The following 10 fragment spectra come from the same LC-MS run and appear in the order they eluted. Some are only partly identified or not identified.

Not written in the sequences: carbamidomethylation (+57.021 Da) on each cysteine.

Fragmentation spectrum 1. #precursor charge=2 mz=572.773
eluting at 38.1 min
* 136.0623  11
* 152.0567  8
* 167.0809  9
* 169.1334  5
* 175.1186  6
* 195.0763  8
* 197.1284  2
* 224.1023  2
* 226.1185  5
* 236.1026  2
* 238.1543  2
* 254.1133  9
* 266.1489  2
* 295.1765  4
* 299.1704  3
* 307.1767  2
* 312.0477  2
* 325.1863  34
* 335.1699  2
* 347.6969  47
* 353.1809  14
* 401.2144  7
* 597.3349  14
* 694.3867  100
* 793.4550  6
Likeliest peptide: SS[Phospho]PVPPVPER
Confidence: strong, 85%
Other contenders: S[Phospho]SPVPPVPER (very weak, 15%)
The doubt is over which residue is modified.
Peak labels (top candidate):
175.1186,y1
401.2144,y3
597.3349,y5
299.1704,y5^2
694.3867,y6
347.6969,y6^2
793.4550,y7
254.1133,b3-98
353.1809,b4-98
169.1334,int PV-28
197.1284,int PV

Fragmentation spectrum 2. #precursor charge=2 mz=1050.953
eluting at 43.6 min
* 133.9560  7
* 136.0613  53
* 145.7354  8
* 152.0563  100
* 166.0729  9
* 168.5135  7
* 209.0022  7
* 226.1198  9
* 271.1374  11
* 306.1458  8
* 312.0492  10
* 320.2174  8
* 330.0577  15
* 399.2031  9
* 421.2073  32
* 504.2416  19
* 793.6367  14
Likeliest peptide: AAQQAASSSGQGQQAQT[Phospho]PTGF
Confidence: weak, 50%
Peak labels:
421.2073,y4
271.1374,b3
399.2031,b4
306.1458,y3-18
504.2416,y5-98

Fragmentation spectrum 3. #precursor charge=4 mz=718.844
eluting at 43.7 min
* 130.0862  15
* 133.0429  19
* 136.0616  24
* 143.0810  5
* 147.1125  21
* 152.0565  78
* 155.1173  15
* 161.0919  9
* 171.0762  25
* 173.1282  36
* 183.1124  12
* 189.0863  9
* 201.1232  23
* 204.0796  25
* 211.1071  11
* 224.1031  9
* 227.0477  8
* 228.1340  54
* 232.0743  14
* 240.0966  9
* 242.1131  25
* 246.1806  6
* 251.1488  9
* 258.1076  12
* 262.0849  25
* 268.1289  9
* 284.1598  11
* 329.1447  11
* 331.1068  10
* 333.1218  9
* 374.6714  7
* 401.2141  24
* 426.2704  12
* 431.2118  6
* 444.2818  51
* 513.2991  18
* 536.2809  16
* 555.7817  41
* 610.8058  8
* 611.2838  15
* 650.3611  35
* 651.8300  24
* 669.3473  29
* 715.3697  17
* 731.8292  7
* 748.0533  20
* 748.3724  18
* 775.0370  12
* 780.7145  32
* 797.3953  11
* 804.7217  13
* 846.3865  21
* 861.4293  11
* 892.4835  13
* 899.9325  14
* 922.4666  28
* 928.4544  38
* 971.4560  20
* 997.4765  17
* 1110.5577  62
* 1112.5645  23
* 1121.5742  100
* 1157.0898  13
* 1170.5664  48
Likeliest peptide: ISTCAPSTLHITQNTEQELHS[Phospho]PTVK
Confidence: very strong, 98%
Peak labels:
147.1125,y1
246.1806,y2
444.2818,y4
611.2838,y5
374.6714,y6^2
861.4293,y7
431.2118,y7^2
731.8292,y12^2
846.3865,y14^2
971.4560,y16^2
748.3724,y19^3
1170.5664,y20^2
780.7145,y20^3
201.1232,b2
130.0862,y1-17
426.2704,y4-18
513.2991,y5-98
650.3611,y6-98
892.4835,y8-98
797.3953,y14-98^2
922.4666,y16-98^2
1121.5742,y20-98^2
1157.0898,y21-98^2
183.1124,b2-18
284.1598,b3-18
997.4765,b18-18^2
173.1282,a2
161.0919,int ST-28
171.0762,int ST-18
189.0863,int ST
204.0796,int CA-28
232.0743,int CA
240.0966,int EQ-18
251.1488,int LH
258.1076,int EQ
262.0849,int TC
333.1218,int TCA
536.2809,int PSTLH
133.0429,C(cam) immonium

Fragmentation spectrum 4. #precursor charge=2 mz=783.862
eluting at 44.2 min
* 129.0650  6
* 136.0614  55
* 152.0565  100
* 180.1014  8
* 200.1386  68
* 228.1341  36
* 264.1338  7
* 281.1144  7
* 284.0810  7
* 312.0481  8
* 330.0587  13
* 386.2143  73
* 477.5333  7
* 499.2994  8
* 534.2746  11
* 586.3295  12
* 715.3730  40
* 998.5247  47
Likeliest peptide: NISSS[Phospho]PSVESLPGGR
Confidence: moderate, 80%
Other contenders: NISS[Phospho]SPSVESLPGGR (very weak, 10%); NIS[Phospho]SSPSVESLPGGR (very weak, 10%)
The doubt is over which residue is modified.
Peak labels (top candidate):
386.2143,y4
499.2994,y5
586.3295,y6
715.3730,y7
998.5247,y10
228.1341,b2
534.2746,y11-98^2
200.1386,a2

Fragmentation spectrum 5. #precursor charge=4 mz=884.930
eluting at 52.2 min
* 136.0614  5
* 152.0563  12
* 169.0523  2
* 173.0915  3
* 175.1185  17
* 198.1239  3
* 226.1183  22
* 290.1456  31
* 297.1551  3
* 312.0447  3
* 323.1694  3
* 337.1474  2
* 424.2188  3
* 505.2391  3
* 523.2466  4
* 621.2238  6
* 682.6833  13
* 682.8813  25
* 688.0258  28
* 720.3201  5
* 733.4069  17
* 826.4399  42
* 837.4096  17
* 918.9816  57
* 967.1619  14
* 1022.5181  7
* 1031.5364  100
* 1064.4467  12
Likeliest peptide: TAST[Phospho]PTPPQTGGGLEPQANGETPQVAVIVRPDDR
Confidence: very weak, 30%
Other contenders: TAS[Phospho]TPTPPQTGGGLEPQANGETPQVAVIVRPDDR (very weak, 15%); TASTPT[Phospho]PPQTGGGLEPQANGETPQVAVIVRPDDR (very weak, 10%)
The doubt is over which residue is modified.
Peak labels (top candidate):
175.1185,y1
290.1456,y2
682.8813,y12^2
733.4069,y13^2
826.4399,y15^2
918.9816,y17^2
1031.5364,y19^2
688.0258,y19^3
173.0915,b2
621.2238,b6-18
198.1239,int PQ-28
226.1183,int PQ
297.1551,int PQA
323.1694,int PPQ
424.2188,int TPPQ

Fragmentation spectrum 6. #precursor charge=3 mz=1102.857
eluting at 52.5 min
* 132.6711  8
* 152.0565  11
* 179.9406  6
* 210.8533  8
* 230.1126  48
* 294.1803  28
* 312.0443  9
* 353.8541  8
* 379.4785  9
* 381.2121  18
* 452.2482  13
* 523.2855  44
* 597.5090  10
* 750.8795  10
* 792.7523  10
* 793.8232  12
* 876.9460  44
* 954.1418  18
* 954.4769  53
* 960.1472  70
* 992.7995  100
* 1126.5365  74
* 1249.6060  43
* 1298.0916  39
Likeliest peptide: TQTPPVSPAPQPTEERLPSS[Phospho]PVYEDAASFK
Confidence: weak, 45%
Other contenders: TQTPPVSPAPQPTEERLPS[Phospho]SPVYEDAASFK (very weak, 10%); TQTPPVSPAPQPT[Phospho]EERLPSSPVYEDAASFK (very weak, 5%)
The doubt is over which residue is modified.
Peak labels (top candidate):
294.1803,y2
381.2121,y3
452.2482,y4
523.2855,y5
1126.5365,y10
992.7995,y27^3
230.1126,b2
1249.6060,y23-98^2

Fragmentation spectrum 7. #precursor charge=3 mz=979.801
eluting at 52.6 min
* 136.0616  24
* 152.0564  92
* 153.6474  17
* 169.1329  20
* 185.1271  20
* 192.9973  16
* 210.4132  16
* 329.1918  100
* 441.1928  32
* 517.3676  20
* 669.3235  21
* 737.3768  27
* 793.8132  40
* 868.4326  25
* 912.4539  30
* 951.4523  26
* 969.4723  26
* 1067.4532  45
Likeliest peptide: LAEAPSPAPTPSPTPVEDLGPQTSTS[Phospho]PGR
Confidence: weak, 40%
Other contenders: LAEAPSPAPTPSPTPVEDLGPQTS[Phospho]TSPGR (very weak, 10%)
The doubt is over which residue is modified.
Peak labels (top candidate):
329.1918,y3
1067.4532,y10
185.1271,b2
737.3768,b8
912.4539,y9-98
969.4723,y10-98

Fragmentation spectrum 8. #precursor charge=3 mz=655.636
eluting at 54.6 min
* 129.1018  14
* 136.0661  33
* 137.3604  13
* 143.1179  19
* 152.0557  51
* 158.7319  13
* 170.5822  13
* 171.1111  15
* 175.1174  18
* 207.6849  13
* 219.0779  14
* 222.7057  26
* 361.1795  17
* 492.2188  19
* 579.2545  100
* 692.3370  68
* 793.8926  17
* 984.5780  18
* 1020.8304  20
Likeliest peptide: VAPLWHSSS[Phospho]EVISMADR
Confidence: very weak, 30%
Other contenders: VAPLWHS[Phospho]SSEVISMADR (very weak, 30%); VAPLWHSS[Phospho]SEVISMADR (very weak, 30%)
The doubt is over which residue is modified.
Peak labels (top candidate):
175.1174,y1
361.1795,y3
492.2188,y4
579.2545,y5
692.3370,y6
171.1111,b2
143.1179,a2
219.0779,int SM

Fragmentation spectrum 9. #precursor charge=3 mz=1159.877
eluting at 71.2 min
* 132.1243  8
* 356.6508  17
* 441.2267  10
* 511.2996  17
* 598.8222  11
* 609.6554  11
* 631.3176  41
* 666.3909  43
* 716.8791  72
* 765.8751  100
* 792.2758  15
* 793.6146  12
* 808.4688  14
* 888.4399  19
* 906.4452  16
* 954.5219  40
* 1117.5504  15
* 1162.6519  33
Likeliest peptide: RATS[Phospho]LPSIPNPFPELCSPPSQS[Phospho]PILGGPSSAR
Confidence: very weak, 30%
Other contenders: RAT[Phospho]SLPSIPNPFPELCSPPSQS[Phospho]PILGGPSSAR (very weak, 15%); RATS[Phospho]LPSIPNPFPELCSPPS[Phospho]QSPILGGPSSAR (very weak, 5%)
The doubt is over which residue is modified.
Peak labels (top candidate):
631.3176,y7
954.5219,y10
765.8751,y15^2
906.4452,b8
1117.5504,b10
716.8791,y15-98^2
511.2996,b5-98
808.4688,b8-98
888.4399,b8-18

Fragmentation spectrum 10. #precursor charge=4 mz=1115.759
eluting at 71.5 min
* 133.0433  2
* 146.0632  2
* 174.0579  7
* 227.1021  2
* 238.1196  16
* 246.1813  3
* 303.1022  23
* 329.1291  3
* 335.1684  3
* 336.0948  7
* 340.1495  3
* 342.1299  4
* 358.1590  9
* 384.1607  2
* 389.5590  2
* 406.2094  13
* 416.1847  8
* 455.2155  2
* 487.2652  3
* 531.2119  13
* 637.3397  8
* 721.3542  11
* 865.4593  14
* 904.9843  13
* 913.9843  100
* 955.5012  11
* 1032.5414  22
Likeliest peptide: [Acetyl]-MELDLS[Phospho]PPHLSSSPEDLCPAPGT[Phospho]PPGTPRPPDTPLPEEVK
Confidence: very weak, 20%
Other contenders: [Acetyl]-MELDLSPPHLSSS[Phospho]PEDLCPAPGT[Phospho]PPGTPRPPDTPLPEEVK (very weak, 20%); [Acetyl]-MELDLSPPHLSS[Phospho]SPEDLCPAPGT[Phospho]PPGTPRPPDTPLPEEVK (very weak, 5%); [Acetyl]-MELDLSPPHLS[Phospho]SSPEDLCPAPGT[Phospho]PPGTPRPPDTPLPEEVK (very weak, 5%)
The doubt is over which residue is modified.
Peak labels (top candidate):
246.1813,y2
865.4593,y16^2
913.9843,y17^2
721.3542,y20^3
174.0579,b1
303.1022,b2
416.1847,b3
531.2119,b4
904.9843,y17-18^2
955.5012,y18-98^2
1032.5414,y20-98^2
146.0632,a1
227.1021,int PE
329.1291,int CPA
336.0948,int PGT[Phospho]
340.1495,int ELD-18
342.1299,int PED
358.1590,int ELD
455.2155,int PEDL
133.0433,C(cam) immonium

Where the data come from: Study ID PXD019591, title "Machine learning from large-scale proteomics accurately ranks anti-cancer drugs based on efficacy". Sample from Homo sapiens. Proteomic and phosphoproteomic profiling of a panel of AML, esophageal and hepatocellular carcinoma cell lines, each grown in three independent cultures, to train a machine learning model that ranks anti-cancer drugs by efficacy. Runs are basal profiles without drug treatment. Experimental condition: material: cancer cell line. Proteolysis: trypsin. The measurements were made on Q Exactive Plus.